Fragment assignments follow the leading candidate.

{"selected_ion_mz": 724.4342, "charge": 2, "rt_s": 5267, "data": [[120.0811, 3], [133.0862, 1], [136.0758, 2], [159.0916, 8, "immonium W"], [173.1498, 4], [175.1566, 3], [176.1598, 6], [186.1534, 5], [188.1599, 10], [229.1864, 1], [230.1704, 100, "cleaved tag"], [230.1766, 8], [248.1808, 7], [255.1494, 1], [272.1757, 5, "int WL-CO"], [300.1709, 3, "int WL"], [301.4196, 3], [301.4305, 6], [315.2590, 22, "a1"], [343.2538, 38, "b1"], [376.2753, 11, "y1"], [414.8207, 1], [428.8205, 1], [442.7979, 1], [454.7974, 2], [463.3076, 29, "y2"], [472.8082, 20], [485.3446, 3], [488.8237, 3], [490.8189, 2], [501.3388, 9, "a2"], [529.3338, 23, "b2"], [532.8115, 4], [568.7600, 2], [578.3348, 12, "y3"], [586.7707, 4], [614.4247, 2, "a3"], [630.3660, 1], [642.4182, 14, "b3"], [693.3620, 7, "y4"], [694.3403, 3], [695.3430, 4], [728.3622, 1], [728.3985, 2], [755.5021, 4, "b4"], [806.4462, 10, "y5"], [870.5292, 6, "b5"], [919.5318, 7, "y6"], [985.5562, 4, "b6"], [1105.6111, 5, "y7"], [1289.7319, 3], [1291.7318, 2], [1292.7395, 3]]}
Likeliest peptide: [TMT6plex]-LWLLDDSK[TMT6plex], probability 0.99
Calculated monoisotopic mass: 1446.8488 Da; Share of listed intensity explained: 72%; Bond coverage: 7 of 7; Neutral mass: 1446.854 Da

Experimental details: Derived from Mus musculus. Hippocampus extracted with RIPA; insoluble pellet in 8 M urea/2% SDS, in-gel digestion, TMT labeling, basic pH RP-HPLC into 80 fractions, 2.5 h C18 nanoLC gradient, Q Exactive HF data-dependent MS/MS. Sample conditions: run type: fraction series; material: hippocampus; time: 12 months of age; extract: RIPA-insoluble fraction (8 M urea, 2% SDS); tmt mix: wild type and N40K transgenic; fraction: 33. Peptides were produced with trypsin as the protease. Instrument: Q Exactive HF (fragmentation by HCD).